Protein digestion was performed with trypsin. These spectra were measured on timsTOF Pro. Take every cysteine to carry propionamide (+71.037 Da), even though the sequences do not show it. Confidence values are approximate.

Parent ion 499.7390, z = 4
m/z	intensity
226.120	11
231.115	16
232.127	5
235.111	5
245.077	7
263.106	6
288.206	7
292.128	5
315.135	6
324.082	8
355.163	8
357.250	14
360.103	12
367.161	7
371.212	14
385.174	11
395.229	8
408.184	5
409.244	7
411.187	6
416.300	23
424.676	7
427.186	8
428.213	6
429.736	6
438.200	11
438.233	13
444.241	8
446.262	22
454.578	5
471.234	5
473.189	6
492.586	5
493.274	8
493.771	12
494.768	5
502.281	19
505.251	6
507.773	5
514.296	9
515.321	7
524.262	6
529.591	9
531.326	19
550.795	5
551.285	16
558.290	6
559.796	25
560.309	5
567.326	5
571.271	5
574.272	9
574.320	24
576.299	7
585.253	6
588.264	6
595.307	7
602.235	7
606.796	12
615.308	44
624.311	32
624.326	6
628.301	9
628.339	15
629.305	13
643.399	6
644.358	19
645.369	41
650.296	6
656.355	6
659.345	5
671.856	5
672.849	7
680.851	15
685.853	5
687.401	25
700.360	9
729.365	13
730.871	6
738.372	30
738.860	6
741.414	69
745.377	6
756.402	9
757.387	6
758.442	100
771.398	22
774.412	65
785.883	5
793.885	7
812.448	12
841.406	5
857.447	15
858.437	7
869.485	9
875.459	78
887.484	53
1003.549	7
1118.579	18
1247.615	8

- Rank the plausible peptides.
  EFDEDLEDKTENDKIR
Probability correct: 99%

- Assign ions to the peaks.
  245.08 -> int DE | 288.21 -> y2 | 360.10 -> int DED | 416.30 -> y3 | 438.23 -> y7++ | 473.19 -> int DEDL | 492.59 -> y12+++ | 493.27 -> y8-H2O++ | 493.77 -> y8-NH3++ | 502.28 -> y8++ | 514.30 -> y4-NH3 | 531.33 -> y4 | 550.80 -> y9-H2O++ | 551.29 -> y9-NH3++ | 559.80 -> y9++ | 615.31 -> y10-H2O++ | 624.31 -> y10++ | 628.34 -> y5-NH3 | 645.37 -> y5 | 671.86 -> y11-H2O++ | 680.85 -> y11++ | 729.37 -> y12-H2O++ | 738.37 -> y12++ | 756.40 -> y6-H2O | 757.39 -> y6-NH3 | 774.41 -> y6 | 793.89 -> y13-H2O++ | 857.45 -> y7-H2O | 858.44 -> y7-NH3 | 875.46 -> y7 | 1003.55 -> y8 | 1118.58 -> y9 | 1247.62 -> y10

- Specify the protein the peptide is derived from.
  Neuronal-specific septin-3 (SEPTIN3, Q9UH03), residues 240 to 255.

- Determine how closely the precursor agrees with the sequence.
  Against the calculated m/z of 499.7340, the error is +10.0 ppm.